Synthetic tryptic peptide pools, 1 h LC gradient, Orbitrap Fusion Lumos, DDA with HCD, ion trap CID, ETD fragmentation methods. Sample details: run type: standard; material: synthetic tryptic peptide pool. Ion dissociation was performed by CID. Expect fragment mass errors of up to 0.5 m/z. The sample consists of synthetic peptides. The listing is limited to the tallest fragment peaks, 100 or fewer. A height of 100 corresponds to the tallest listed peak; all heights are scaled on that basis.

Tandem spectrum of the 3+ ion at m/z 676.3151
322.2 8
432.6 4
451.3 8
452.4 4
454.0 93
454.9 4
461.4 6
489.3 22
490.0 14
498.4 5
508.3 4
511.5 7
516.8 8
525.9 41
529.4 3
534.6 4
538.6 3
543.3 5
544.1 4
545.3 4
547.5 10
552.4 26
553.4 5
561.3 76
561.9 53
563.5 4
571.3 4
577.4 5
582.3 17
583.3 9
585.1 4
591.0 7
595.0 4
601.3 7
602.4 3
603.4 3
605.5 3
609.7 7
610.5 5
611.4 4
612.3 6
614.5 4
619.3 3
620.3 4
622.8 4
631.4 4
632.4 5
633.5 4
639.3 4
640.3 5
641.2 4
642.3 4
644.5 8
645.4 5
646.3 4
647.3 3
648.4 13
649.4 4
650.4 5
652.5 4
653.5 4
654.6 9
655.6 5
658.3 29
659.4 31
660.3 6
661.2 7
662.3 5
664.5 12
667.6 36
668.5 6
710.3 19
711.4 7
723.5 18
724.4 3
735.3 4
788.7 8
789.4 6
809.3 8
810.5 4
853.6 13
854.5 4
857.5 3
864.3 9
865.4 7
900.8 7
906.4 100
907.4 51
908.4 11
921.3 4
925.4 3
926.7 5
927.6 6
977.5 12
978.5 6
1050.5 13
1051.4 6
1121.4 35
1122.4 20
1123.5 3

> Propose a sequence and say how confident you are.
PVHQDASEGEAPVQMEFR - 99%

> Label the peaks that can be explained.
906.4 y7+, 454.0 y7++, 561.3 b11++, 907.4 y7+ iso1, 525.9 b10++, 1121.4 b11+, 659.4 b13++, 552.4 b11-H2O++, 489.3 y8++, 1122.4 b11+ iso1, 710.3 y5+, 723.5 b14++, 582.3 y4+, 1050.5 b10+, 648.4 b6+, 853.6 b16++, 977.5 y8+, 864.3 b8+, 451.3 y3+, 809.3 y6+, 322.2 y2+, 711.4 y5+ iso1, 978.5 y8+ iso1, 1051.4 b10+ iso1, 577.4 b5+, 649.4 b6+ iso1, 921.3 b9+, 810.5 y6+ iso1, 735.3 b7+

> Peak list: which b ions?
b5, b6, b7, b8, b9, b10, b11, b13, b14 and b16.

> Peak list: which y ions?
y2, y3, y4, y5, y6, y7 and y8.

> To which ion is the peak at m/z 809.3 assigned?
The m/z 809.3 peak is y6+, meaning the last 6 residues (VQMEFR), charge 1+.